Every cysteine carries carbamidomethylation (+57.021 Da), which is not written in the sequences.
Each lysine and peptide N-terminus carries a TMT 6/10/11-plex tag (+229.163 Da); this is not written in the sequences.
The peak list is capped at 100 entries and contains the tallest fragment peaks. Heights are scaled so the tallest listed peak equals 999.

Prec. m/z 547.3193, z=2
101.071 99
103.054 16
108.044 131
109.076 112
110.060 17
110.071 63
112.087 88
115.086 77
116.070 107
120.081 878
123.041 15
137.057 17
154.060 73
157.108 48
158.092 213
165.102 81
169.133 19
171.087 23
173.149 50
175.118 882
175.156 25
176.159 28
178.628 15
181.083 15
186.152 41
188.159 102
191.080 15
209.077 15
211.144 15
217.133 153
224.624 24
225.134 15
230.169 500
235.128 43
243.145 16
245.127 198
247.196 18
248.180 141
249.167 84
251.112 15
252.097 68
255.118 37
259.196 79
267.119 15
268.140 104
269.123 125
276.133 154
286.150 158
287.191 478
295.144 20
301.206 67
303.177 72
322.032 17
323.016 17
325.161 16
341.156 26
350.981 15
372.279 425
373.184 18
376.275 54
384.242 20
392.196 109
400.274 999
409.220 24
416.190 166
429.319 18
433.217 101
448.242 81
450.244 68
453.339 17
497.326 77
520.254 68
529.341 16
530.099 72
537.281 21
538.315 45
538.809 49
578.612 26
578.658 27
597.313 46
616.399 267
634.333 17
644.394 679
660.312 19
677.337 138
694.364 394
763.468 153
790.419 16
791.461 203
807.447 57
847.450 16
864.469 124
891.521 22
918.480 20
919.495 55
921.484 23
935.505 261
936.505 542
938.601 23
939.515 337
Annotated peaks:
m/z 175.12: y1 +R
m/z 303.18: y2 +Q
m/z 450.24: y3 +F
m/z 597.31: y4 +F
m/z 694.36: y5 +P
m/z 807.45: y6 +L
m/z 287.19: b1 +G
m/z 400.27: b2 +L
m/z 497.33: b3 +P
m/z 644.39: b4 +F
m/z 791.46: b5 +F
m/z 157.11: y1-H2O
m/z 158.09: y1-NH3
m/z 286.15: y2-NH3
m/z 433.22: y3-NH3
m/z 677.34: y5-NH3
m/z 790.42: y6-NH3
m/z 259.20: a1
m/z 372.28: a2
m/z 616.40: a4
m/z 763.47: a5
m/z 538.32: precursor-H2O^2
m/z 538.81: precursor-NH3^2
m/z 211.14: internal LP
m/z 217.13: internal PF-CO
m/z 245.13: internal PF
m/z 276.13: internal FQ
m/z 295.14: internal FF
m/z 392.20: internal PFF
m/z 520.25: internal PFFQ
m/z 101.07: immonium Q
m/z 112.09: immonium R-NH3
m/z 120.08: immonium F
m/z 230.17: cleaved tag
What it could be:
* GLPFFQR (confidence 0.99)
Modifications: only the fixed ones
Formula: C50[13C]4H81N12[15N]O11
Monoisotopic mass: 1092.6283 Da
Intensity explained: 67%
Cleavages seen: 6 of 6
Taxon: Mus musculus
Measured neutral mass: 1092.624 Da

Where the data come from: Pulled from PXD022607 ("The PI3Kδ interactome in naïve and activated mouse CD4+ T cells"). The biological source of the sample is Mus musculus. Cleaved with trypsin. Fragmentation was carried out by HCD, with Q Exactive Plus as the instrument.